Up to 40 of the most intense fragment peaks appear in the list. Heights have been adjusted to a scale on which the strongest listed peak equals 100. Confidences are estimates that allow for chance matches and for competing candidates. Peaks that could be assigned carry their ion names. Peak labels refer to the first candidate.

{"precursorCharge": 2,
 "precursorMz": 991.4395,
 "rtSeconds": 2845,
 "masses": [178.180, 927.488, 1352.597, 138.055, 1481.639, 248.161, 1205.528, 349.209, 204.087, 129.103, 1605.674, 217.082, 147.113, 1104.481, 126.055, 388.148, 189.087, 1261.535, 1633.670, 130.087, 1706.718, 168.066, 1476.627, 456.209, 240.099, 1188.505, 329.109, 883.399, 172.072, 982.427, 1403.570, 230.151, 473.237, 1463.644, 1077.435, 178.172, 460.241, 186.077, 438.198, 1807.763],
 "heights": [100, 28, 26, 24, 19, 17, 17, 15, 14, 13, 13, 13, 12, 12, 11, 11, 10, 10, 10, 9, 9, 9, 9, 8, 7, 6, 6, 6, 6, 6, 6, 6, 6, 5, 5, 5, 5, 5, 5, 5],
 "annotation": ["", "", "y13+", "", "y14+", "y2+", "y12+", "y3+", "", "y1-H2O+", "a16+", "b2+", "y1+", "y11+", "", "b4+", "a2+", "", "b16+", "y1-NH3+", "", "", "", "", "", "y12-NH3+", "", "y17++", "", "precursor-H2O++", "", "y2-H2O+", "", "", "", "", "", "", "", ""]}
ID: SENGLEFTSSGSANTETTK with a sodium ion in place of a proton (+21.982 Da); the site is not settled (strong)

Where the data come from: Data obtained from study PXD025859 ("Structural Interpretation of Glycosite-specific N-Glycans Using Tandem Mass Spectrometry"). Conditions of this sample: organism: Mus musculus; material: brain; treatment: fucosidase. Proteins were digested with trypsin. Fragmentation: HCD; instrument: Orbitrap Fusion Lumos.